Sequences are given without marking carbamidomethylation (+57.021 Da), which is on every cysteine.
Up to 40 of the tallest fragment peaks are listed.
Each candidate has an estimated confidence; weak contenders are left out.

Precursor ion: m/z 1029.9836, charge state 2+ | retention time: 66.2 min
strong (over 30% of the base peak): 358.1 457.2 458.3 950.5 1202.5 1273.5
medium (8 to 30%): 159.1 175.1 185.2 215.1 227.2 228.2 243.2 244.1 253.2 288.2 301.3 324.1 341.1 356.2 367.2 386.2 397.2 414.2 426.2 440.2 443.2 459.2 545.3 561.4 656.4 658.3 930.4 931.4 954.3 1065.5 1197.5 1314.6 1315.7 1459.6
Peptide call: WGNIEWAHDYELQELR
Posterior probability: 0.99
Next best: -
Mods: none
Error: -3.3 ppm
Explained intensity: 40%
Bonds covered: 11 of 15
Protein match: ATP synthase mitochondrial F1 complex assembly factor 2 (ATPAF2, Q8N5M1)
Residues: 248-263
Neutral mass: 2057.953 Da
Ion assignments:
950.5 y7
1202.5 y9
358.1 b3
1273.5 y10
288.2 y2
1065.5 y8
175.1 y1
658.3 y5
244.1 b2
341.1 b3-NH3
545.3 y4
1459.6 y11
443.2 a4

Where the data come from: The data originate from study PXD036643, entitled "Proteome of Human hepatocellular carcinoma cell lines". Taxon: Homo sapiens. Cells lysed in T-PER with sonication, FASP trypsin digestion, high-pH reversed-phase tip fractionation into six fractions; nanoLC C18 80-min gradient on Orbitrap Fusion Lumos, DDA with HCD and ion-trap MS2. The peptides come from proteins digested with trypsin. These are HCD spectra. Fragments were measured at unit resolution, so match them within 0.5 m/z.